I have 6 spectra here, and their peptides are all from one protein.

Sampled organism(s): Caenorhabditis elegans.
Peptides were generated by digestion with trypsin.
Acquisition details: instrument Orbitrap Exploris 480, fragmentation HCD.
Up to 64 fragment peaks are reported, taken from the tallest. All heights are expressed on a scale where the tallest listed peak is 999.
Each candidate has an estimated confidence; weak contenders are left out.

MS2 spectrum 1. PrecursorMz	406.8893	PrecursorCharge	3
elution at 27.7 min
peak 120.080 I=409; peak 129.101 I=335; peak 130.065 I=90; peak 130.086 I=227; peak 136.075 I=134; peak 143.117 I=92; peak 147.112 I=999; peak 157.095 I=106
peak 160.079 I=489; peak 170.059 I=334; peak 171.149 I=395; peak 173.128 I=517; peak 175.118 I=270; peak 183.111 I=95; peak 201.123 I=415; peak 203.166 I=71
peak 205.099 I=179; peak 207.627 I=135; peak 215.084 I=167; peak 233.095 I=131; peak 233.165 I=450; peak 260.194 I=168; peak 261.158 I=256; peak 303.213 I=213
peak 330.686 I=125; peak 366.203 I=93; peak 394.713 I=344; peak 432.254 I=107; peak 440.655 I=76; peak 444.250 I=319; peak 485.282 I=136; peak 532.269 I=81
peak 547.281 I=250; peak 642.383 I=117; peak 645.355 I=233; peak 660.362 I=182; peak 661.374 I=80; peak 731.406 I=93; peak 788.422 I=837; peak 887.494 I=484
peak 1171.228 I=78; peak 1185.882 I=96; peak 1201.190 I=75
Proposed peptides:
* MTVVGALDEKR (99%)
What each peak is: y1 = 175.118; a2 = 205.099; y3-H2O²⁺ = 207.627; b2-H2O = 215.084; b2 = 233.095; y2 = 303.213; y5²⁺ = 330.686; y6²⁺ = 366.203; y7²⁺ = 394.713; y3 = 432.254; y8²⁺ = 444.250; y4 = 547.281; y5 = 660.362; y6 = 731.406; y7 = 788.422; y8 = 887.494

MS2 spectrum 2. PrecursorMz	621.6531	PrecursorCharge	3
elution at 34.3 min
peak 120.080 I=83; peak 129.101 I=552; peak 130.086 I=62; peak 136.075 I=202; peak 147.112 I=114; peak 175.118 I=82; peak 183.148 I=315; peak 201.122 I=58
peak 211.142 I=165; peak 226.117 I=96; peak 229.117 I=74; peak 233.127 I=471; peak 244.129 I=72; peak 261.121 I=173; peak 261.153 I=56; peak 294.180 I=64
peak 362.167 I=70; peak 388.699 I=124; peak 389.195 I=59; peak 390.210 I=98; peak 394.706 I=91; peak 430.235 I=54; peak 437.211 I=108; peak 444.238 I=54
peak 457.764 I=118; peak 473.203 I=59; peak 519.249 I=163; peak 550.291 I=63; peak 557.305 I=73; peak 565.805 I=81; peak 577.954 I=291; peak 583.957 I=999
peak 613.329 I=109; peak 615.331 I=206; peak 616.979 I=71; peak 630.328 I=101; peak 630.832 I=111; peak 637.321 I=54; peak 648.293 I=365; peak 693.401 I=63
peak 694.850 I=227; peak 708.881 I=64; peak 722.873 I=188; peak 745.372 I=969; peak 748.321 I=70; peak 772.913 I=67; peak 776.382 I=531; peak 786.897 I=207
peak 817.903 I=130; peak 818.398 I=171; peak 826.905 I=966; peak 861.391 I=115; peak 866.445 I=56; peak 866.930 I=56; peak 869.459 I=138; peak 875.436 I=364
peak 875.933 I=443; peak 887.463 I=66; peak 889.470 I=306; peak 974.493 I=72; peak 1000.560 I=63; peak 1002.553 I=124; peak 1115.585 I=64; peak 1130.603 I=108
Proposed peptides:
* LPYTEEQLIKEEQSR (99%)
What each peak is: Y immonium = 136.075; y1 = 175.118; a2 = 183.148; b2 = 211.142; PY-CO internal = 233.127; PY internal = 261.121; PYT internal = 362.167; y6²⁺ = 388.699; y3 = 390.210; y4 = 519.249; y9²⁺ = 565.805; y14³⁺ = 583.957; y10²⁺ = 630.328; y10²⁺ isotope = 630.832; y5 = 648.293; y11²⁺ = 694.850; y12²⁺ = 745.372; y6 = 776.382; y13-H2O²⁺ = 817.903; y13-NH3²⁺ = 818.398; y13²⁺ = 826.905; b7 = 861.391; y14-NH3²⁺ = 866.930; y14²⁺ = 875.436; y14²⁺ isotope = 875.933; y7 = 889.470; y8 = 1002.553; y9 = 1130.603

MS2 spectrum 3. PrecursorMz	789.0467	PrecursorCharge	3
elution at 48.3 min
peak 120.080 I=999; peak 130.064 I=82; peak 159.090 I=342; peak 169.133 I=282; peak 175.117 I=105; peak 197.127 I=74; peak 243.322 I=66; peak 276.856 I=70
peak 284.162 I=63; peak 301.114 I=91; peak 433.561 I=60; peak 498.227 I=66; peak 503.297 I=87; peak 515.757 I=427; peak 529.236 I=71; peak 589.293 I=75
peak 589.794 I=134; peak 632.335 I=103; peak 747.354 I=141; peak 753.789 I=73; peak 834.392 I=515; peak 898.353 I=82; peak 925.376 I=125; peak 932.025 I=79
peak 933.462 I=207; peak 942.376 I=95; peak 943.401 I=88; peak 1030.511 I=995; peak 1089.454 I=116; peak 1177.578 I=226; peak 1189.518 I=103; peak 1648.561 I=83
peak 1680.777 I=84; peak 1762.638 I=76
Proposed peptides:
* DGQVENNAGGFVFPVSDETQVR (90%)
What each peak is: F immonium = 120.080; PV-CO internal = 169.133; y1 = 175.117; PV internal = 197.127; b3 = 301.114; y4 = 503.297; y9²⁺ = 515.757; y10²⁺ = 589.293; y5 = 632.335; y6 = 747.354; y7 = 834.392; b10-NH3 = 925.376; y8 = 933.462; b10 = 942.376; y9 = 1030.511; b11 = 1089.454; y10 = 1177.578

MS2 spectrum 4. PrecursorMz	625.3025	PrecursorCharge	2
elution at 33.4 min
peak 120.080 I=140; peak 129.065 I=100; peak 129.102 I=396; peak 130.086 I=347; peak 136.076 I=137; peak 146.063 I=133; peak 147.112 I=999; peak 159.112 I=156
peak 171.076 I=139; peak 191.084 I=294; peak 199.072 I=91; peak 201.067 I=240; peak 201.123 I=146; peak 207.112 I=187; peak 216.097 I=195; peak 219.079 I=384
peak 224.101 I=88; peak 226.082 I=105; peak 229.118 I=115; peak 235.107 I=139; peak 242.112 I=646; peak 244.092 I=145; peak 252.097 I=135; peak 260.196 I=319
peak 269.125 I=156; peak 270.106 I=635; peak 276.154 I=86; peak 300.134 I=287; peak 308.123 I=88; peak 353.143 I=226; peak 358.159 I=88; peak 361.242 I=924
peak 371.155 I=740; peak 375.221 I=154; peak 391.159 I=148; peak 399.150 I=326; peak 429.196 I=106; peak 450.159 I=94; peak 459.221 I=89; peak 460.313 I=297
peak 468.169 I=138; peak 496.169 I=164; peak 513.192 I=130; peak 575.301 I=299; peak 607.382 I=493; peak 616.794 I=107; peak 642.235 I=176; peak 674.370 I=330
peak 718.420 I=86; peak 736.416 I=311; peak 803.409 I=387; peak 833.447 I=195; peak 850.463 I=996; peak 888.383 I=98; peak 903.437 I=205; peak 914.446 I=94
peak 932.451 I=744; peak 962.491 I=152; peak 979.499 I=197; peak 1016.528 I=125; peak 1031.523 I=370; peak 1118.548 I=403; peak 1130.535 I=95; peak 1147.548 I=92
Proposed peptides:
* MSVEEVAEVEK (99%)
What each peak is: y1-H2O = 129.102; y1-NH3 = 130.086; y1 = 147.112; a2 = 191.084; b2-H2O = 201.067; b2 = 219.079; y2 = 276.154; b3-H2O = 300.134; VEE internal = 358.159; y3 = 375.221; EEVA internal = 429.196; y5 = 575.301; y6 = 674.370; y7 = 803.409; y8-H2O = 914.446; y8 = 932.451; y9 = 1031.523; y10 = 1118.548

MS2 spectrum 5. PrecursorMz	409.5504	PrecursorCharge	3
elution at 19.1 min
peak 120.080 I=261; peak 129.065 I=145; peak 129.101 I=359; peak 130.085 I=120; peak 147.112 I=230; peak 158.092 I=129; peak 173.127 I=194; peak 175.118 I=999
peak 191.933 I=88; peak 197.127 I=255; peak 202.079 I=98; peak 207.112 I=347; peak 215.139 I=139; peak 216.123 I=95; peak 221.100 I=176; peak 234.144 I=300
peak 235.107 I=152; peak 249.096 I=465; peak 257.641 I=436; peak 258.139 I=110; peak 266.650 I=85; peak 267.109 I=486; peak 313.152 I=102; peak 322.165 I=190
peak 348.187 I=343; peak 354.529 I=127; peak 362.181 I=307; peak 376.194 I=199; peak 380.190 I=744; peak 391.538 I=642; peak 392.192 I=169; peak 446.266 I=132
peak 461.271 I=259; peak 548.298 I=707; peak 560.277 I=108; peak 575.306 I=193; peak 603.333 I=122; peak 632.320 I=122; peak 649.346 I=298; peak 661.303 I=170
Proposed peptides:
* EHLPTTSLNSK (99%)
What each peak is: y1-H2O = 129.101; y1-NH3 = 130.085; y1 = 147.112; NS internal = 202.079; y2 = 234.144; b2-H2O = 249.096; b2 = 267.109; y3 = 348.187; b3-H2O = 362.181; b3 = 380.190; y4 = 461.271; y5 = 548.298; b5-H2O = 560.277; y6-NH3 = 632.320; y6 = 649.346

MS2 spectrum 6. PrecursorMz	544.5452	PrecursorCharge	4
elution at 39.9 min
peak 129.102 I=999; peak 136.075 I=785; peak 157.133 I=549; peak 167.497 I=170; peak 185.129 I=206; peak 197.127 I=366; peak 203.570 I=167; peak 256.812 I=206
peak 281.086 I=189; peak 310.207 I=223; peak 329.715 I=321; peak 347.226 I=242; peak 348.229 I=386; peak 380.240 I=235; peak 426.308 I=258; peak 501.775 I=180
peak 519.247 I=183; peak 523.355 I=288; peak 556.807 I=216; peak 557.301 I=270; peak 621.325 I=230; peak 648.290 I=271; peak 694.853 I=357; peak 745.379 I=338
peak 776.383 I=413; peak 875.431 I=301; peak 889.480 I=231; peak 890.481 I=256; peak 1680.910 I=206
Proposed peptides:
* ALKLPYTEEQLIKEEQSR (99%)
What each peak is: Y immonium = 136.075; a2 = 157.133; b2 = 185.129; b4 = 426.308; y8²⁺ = 501.775; y4 = 519.247; b5 = 523.355; y9-H2O²⁺ = 556.807; y9-NH3²⁺ = 557.301; y10-H2O²⁺ = 621.325; y5 = 648.290; y11²⁺ = 694.853; y12²⁺ = 745.379; y6 = 776.383; y14²⁺ = 875.431; y7 = 889.480; y7 isotope = 890.481

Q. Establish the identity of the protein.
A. RNA-binding protein RO60 (rop-1, Q27274).

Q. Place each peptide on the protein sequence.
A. DGQVENNAGGFVFPVSDETQVR (60-81), MSVEEVAEVEK (296-306), ALKLPYTEEQLIKEEQSR (312-329), LPYTEEQLIKEEQSR (315-329), EHLPTTSLNSK (361-371), MTVVGALDEKR (394-404).

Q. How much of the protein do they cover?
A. covered=73; length=643 residues; coverage=11%